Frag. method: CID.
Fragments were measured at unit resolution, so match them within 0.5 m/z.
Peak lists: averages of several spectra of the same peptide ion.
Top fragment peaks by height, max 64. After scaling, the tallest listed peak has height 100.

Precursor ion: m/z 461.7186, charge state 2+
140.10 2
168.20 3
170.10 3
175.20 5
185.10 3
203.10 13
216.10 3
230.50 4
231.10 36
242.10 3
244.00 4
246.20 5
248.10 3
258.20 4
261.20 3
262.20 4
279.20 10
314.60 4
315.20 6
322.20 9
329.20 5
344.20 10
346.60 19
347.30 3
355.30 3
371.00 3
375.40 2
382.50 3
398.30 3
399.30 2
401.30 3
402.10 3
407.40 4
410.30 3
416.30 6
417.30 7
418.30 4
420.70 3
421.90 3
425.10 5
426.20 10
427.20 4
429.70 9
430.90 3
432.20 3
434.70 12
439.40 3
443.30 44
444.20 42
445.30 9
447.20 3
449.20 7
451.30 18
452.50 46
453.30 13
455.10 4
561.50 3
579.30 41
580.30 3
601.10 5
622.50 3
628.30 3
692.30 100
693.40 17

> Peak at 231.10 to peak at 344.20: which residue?
For a gap of 113.10, the match is leucine or isoleucine (L/I), with residue mass 113.08.

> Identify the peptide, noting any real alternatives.
TEIQEM[Oxidation]R [0.98]

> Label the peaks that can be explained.
175.20,y1
322.20,y2
451.30,y3
579.30,y4
692.30,y5
346.60,y5²⁺
231.10,b2
344.20,b3
203.10,a2
452.50,precursor-H2O²⁺
580.30,y4+i
693.40,y5+i

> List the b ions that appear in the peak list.
b2 and b3.

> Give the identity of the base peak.
That peak, m/z 692.30, is y5: the last 5 residues (IQEMR), charge 1+.

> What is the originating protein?
Myosin type-2 heavy chain 1 (myo2, Q9USI6), residues 1006 to 1012.

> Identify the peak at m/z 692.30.
What appears at m/z 692.30 is y5, namely the last 5 residues (IQEMR), charge 1+.